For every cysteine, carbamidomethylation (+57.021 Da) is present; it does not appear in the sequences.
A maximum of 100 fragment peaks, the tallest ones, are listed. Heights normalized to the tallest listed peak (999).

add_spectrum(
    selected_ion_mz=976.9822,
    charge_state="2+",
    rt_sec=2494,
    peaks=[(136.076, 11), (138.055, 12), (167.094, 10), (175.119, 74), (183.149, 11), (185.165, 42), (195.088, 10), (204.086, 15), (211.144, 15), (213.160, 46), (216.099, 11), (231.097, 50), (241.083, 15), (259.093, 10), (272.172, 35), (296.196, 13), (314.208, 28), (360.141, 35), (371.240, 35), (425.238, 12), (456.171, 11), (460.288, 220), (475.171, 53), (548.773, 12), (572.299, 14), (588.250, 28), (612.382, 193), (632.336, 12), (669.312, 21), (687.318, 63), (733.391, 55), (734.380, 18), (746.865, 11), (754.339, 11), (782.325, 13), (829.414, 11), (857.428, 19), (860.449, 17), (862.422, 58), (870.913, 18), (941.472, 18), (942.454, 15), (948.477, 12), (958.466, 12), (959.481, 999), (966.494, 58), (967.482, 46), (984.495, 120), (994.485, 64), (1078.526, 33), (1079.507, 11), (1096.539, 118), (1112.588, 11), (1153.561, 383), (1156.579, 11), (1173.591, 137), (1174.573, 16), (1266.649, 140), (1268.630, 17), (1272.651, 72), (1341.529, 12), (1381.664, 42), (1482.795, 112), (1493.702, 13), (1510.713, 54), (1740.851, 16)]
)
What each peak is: 175.12 is y1 +R | 460.29 is y4 +AIT | 632.34 is y6 +GD | 733.39 is y7 +T | 862.42 is y8 +E | 959.48 is y9 +P | 1096.54 is y10 +H | 548.77 is y10(2+) | 1153.56 is y11 +G | 1266.65 is y12 +I | 1381.66 is y13 +D | 1510.71 is y14 +E | 870.91 is y16(2+) +TE | 213.16 is b2 +VL | 314.21 is b3 +T | 572.30 is b5 +EE | 687.32 is b6 +D | 857.43 is b8 +IG | 994.49 is b9 +H | 371.24 is y3-H2O | 941.47 is y9-H2O | 942.45 is y9-NH3 | 1078.53 is y10-H2O | 1079.51 is y10-NH3 | 746.87 is y14-H2O(2+) | 296.20 is b3-H2O | 425.24 is b4-H2O | 669.31 is b6-H2O | 185.17 is a2 | 966.49 is a9 | 167.09 is internal GH-CO | 195.09 is internal GH | 231.10 is internal TE | 241.08 is internal EE-H2O | 259.09 is internal EE | 360.14 is internal TEE | 475.17 is internal TEED
Match: VLTEEDIGHPETGDAITR - 99%
Formula: C82H133N23O32
Calculated mass: 1951.9487 Da
Precursor mass error: +0.6 ppm
Cleavages seen: 13 of 17
Neutral mass: 1951.950 Da

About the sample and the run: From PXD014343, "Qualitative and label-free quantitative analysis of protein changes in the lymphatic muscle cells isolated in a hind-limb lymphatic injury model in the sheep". The sample under study is from Ovis aries. Recorded for this sample: material: primary lymphatic muscle cells (cultured); medium: DMEM high glucose with 10% fetal bovine serum; pooling: cells pooled from three sheep by leg of origin. Protein digestion was performed with trypsin. Run on Q Exactive.